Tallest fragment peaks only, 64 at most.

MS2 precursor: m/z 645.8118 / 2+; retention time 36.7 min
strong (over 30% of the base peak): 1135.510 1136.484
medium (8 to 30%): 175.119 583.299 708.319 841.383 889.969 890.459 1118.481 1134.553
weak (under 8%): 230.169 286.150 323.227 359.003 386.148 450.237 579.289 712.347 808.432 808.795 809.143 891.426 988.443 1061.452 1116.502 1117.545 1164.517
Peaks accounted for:
- 175.12: y1 +R
- 450.24: y3 +FQ
- 579.29: y4 +E
- 708.32: y5 +E
- 583.30: b2 +(tmtpro)-YD
- 712.35: b3 +E
- 841.38: b4 +E
- 988.44: b5 +F
- 1116.50: b6 +Q
- 286.15: y2-NH3
Suggested sequence: (tmtpro)-YDEEFQR, 0.99
Elemental formula: C51[13C]7H84N12[15N]2O19
Matched intensity: 25%
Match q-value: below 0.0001
Observed mass: 1289.609 Da
Order not shown by the fragments: Y1-D2

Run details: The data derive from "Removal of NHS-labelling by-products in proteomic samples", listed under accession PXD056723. The study's record names Homo sapiens and Bos taurus. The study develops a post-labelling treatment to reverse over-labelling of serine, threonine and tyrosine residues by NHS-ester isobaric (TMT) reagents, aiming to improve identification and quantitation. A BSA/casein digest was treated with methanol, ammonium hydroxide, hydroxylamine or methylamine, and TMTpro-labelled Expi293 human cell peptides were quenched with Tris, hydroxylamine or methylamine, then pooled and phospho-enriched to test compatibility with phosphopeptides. Conditions of this sample: strain: Expi293; material: cell line tryptic peptides; treatment: Tris quench. Protease: trypsin. Instrument and fragmentation method: Orbitrap Ascend, HCD.